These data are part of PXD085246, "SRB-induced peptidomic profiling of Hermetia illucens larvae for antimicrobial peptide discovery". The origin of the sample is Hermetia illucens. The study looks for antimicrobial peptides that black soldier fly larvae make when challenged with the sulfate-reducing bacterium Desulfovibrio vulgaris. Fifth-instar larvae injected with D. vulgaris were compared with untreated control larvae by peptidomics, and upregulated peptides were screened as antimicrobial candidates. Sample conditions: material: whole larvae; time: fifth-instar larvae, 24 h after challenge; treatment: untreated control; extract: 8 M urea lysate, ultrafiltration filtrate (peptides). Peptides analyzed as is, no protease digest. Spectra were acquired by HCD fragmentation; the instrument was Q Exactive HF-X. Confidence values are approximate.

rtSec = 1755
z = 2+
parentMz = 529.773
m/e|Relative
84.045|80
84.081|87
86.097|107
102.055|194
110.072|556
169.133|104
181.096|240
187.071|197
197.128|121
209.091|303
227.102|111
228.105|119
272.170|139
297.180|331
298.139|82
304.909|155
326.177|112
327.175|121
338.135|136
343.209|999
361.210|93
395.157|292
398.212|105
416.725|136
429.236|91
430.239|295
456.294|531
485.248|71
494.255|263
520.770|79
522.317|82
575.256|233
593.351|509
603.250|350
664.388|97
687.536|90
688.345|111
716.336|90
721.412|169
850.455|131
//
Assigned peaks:
ion	m/z
a1	84.045
Imm-L/I	86.097
Imm-E	102.055
Imm-H	110.072
a2	181.096
internal EG	187.071
b2	209.091
internal PE	227.102
y5 2+	297.180
b3	338.135
y3	343.209
y7 2+	361.210
b4	395.157
y8-H2O 2+	416.725
y4	456.294
b9 2+	485.248
p-H2O 2+	520.770
a6	575.256
y5	593.351
b6	603.250
y6	664.388
a7	688.345
b7	716.336
y7	721.412
y8	850.455
Assignment: (pyro)-QPEGAHLPRA
Est. probability: 99%
Alternatives: none close
Explained intensity: 76% | Neutral mass: 1057.531 Da | Order not shown by the fragments: Q1-P2, P8-R9